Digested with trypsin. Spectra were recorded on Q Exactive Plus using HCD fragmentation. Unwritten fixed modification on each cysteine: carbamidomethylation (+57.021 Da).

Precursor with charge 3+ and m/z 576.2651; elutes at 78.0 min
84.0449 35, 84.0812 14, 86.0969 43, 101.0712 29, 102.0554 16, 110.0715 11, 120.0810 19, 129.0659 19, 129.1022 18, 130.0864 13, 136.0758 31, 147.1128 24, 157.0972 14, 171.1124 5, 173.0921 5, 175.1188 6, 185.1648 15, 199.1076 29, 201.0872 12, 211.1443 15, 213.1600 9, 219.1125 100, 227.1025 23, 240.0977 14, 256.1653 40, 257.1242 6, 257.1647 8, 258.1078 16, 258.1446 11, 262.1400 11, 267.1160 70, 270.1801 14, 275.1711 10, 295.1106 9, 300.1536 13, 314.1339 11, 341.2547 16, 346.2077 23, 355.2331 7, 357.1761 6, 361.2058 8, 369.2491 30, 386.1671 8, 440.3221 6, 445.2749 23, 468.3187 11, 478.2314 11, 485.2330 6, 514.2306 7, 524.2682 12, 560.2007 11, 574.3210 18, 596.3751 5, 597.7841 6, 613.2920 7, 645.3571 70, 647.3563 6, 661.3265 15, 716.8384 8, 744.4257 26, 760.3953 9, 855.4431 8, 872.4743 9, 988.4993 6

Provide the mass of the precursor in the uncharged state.
Result 1725.773 Da; calc: (m/z − 1.00728) × 3.

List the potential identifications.
YMPESMDIVHYVDK - 99%

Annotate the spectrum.
y1 147.1128; y2 262.1400; y3 361.2058; y4 524.2682; y5 661.3265; y6 760.3953; y8 988.4993; y12(2+) 716.8384; y12(3+) 478.2314; b2 295.1106; y1-18 129.1022; y1-17 130.0864; a2 267.1160; int. PES 314.1339; int. PESMD 560.2007; Imm-E-18 84.0449; Imm-K-17 84.0812; Imm-L/I 86.0969; Imm-E 102.0554; Imm-H 110.0715; Imm-Y 136.0758
Probably mixed in: VGVIVGAEQQVAEVAQK/3 at m/z 575.66, with b2 157.0972; b3 256.1653; y2 275.1711; y3 346.2077; b4 369.2491; y4 445.2749; b5 468.3187; b7 596.3751; y6 645.3571; y7 744.4257; y8 872.4743